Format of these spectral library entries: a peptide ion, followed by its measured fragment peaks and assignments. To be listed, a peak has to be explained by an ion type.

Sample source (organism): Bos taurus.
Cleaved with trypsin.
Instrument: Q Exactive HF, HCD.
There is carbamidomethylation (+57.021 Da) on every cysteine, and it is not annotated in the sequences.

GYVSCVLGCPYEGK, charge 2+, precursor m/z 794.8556
187.107	12	y2-NH3
193.097	55	a2
204.133	24	y2
221.092	57	b2
315.163	12	y3-H2O
320.160	16	b3
329.125	11	int(VSC-H2O)
333.175	17	y3
347.138	17	int(VSC)
390.166	21	int(PYE)
593.291	100	y5
753.323	17	y6
810.341	71	y7
923.424	59	y8
1022.484	26	y9
1182.516	18	y10
1269.562	28	y11
Chance of being right: 0.99

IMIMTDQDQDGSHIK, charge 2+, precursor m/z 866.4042
110.071	24	imm(H)
217.137	80	a2
245.132	100	b2
358.214	23	b3
541.312	24	y5
767.377	21	y7-NH3
784.400	15	y7
857.893	17	parent-NH3 2+
1027.483	16	y9
1142.524	32	y10
1243.555	43	y11
1374.584	47	y12
1487.689	20	y13
Chance of being right: 0.99

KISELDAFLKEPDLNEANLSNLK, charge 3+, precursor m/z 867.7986
120.081	31	imm(F)
129.102	100	y1-H2O
147.113	20	y1
242.188	18	b2
389.257	15	int(FLK)
461.272	17	y4
664.345	20	y12 2+
757.408	15	b7
759.438	22	y7
849.451	14	y15 2+
888.479	16	y8
904.480	28	b8
1002.526	25	y9
1017.563	33	b9
1115.603	18	y10
1180.605	24	y21 2+
1274.685	16	b11
1327.683	87	y12
1456.719	21	y13
Chance of being right: 0.99